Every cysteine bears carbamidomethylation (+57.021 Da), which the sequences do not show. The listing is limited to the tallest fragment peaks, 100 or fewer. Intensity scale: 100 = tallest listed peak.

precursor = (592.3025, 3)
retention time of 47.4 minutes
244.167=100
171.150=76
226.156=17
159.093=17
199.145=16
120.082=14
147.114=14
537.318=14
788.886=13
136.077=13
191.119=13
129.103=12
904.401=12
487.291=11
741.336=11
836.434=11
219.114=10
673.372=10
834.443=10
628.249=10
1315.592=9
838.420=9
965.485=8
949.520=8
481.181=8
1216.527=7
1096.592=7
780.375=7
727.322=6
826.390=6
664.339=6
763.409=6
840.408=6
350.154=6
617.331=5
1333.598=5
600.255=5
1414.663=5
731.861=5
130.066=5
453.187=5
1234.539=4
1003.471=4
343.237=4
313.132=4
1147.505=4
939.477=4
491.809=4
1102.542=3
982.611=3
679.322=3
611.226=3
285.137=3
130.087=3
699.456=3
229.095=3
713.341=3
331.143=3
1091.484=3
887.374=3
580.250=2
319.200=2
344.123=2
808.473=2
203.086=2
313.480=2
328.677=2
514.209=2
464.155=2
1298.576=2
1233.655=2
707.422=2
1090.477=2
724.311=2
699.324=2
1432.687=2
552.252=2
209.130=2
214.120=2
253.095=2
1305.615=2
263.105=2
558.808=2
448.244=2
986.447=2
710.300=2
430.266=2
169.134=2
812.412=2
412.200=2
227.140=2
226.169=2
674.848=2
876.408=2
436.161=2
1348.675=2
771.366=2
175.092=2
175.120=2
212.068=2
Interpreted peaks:
147.114	y1
244.167	y2
343.237	y3
430.266	y4
487.291	y5
673.372	y6
836.434	y7
949.520	y8
1096.592	y9
1233.655	y10
617.331	y10^2
1348.675	y11
674.848	y11^2
731.861	y12^2
788.886	y13^2
838.420	y14^2
199.145	b2
679.322	b6
826.390	b7
939.477	b8
1102.542	b9
1432.687	b12
129.103	y1-18
130.087	y1-17
226.156	y2-18
227.140	y2-17
328.677	y6-17^2
780.375	y13-17^2
1414.663	b12-18
171.150	a2
214.120	int VN
229.095	int NN
253.095	int DH
285.137	int HF
313.132	int WGS-18
331.143	int WGS
344.123	int NND
350.154	int YW
481.181	int NNDH
514.209	int NDHF
120.082	imm. F
136.077	imm. Y
159.093	imm. W
Peptide matches: {"VVNNDHFLYWGSVPK": "almost certain, 99%"}
Modified residues: none
Chemical formula: C84H119N21O22
Explained intensity: 65%
Protein match: Rho GTPase-activating protein 190 isoform X1 (LOC113498072, A0A7E5VZJ4)
Taxon: Trichoplusia ni

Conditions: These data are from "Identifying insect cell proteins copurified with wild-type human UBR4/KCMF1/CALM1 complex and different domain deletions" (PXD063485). The sample comes from Trichoplusia ni. Conditions of this sample: strain: High Five cells; material: purified recombinant human UBR4/KCMF1/CALM1 complex with copurified insect proteins; extract: HisTrap affinity and size-exclusion purification. The peptides come from proteins digested with trypsin. Spectra from Orbitrap Exploris 480, fragmentation method HCD.